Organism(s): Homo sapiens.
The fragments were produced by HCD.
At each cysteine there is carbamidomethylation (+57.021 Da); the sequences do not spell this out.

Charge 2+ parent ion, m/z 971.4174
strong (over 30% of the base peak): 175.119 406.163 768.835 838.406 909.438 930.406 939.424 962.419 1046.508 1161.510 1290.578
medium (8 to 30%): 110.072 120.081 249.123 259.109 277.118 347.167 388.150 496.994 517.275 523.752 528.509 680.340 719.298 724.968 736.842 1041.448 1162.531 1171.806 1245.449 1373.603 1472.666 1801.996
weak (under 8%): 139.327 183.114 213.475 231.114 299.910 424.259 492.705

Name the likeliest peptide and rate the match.
EFEVM(ox)EDHAGTYGLGDR [0.99]

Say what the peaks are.
ion	m/z
immonium H	110.072
immonium F	120.081
y1	175.119
a2	249.123
b2-H2O	259.109
b2	277.118
y3	347.167
b3-H2O	388.150
b3	406.163
y5	517.275
y10++	523.752
y6	680.340
y13++	719.298
y14-CH4SO++	736.842
y14++	768.835
y8	838.406
y9	909.438
prec-CH4SO++	939.424
prec-H2O++	962.419
y10	1046.508
y11	1161.510
y12	1290.578
y13-CH4SO	1373.603

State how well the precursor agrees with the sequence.
The deviation from the calculated m/z of 971.4178 is -0.4 ppm.

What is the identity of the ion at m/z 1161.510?
Identity of m/z 1161.510: y11 - the last 11 residues (DHAGTYGLGDR), charge 1+.

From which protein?
Microtubule-associated protein tau (MAPT, P10636), residues 7 to 23.